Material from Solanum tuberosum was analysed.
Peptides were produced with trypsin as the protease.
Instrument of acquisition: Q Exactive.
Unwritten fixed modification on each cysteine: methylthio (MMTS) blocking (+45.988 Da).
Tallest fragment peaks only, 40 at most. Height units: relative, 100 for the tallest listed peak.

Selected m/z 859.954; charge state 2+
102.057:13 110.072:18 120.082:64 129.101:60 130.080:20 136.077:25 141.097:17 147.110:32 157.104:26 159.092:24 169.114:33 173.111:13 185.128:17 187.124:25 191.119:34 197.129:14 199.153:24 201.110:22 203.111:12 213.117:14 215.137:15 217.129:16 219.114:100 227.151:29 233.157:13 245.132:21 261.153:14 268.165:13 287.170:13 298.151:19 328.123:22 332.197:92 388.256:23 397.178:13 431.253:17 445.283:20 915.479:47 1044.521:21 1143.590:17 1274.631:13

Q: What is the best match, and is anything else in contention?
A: AFLLMVEPDDSIAAVK (99%)

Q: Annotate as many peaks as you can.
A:
147.110	y1
388.256	y4
915.479	y9
1044.521	y10
1143.590	y11
1274.631	y12
219.114	b2
332.197	b3
445.283	b4
129.101	y1-H2O
191.119	a2
185.128	internal IA
245.132	internal LM
120.082	imm. F